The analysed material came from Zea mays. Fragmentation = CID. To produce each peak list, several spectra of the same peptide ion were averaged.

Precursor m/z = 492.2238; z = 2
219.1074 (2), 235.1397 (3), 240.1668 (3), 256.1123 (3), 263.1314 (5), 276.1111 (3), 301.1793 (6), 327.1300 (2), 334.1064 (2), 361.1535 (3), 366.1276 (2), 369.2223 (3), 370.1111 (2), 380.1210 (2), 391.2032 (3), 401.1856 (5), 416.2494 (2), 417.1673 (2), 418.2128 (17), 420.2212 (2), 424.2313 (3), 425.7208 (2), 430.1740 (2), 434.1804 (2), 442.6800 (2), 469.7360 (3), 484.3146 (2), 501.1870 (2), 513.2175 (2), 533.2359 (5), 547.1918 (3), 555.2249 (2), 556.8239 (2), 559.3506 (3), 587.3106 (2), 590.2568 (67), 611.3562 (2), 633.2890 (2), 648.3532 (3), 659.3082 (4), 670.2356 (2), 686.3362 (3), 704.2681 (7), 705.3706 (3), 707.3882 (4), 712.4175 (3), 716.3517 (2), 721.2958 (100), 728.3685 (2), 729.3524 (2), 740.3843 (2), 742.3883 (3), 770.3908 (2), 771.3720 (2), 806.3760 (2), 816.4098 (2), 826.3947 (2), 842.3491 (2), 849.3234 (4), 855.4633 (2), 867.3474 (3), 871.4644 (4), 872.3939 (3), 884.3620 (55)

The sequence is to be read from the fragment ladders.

Taking the precursor at m/z 492.2238 with its charge of 2+, we get a neutral mass of 982.433 Da.

y series, reading in from the C-terminus, initial value water plus a proton (19.018):
y 418.2128: +399.1950 = an unassigned stretch
y 533.2359: +115.0231 = D
y 590.2568: +57.0209 = G
y 721.2958: +131.0390 = M
y 884.3620: +163.0662 = Y
End of the y ladder to MH+: 99.08 = V

These singly charged ions give only part of the sequence: VYMGD[399.1950].

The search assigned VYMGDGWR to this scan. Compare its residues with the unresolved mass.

399.1950 Da is GWR, whose residues add up to 399.202.
The peptide's calculated mass is 982.433 Da.

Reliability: 99%
Labelled peaks: a2 235.1397, b2 263.1314, y6++ 361.1535, y3-NH3 401.1856, y3 418.2128, y7++ 442.6800, y4 533.2359, y5 590.2568, y6-NH3 704.2681, y6 721.2958, y7 884.3620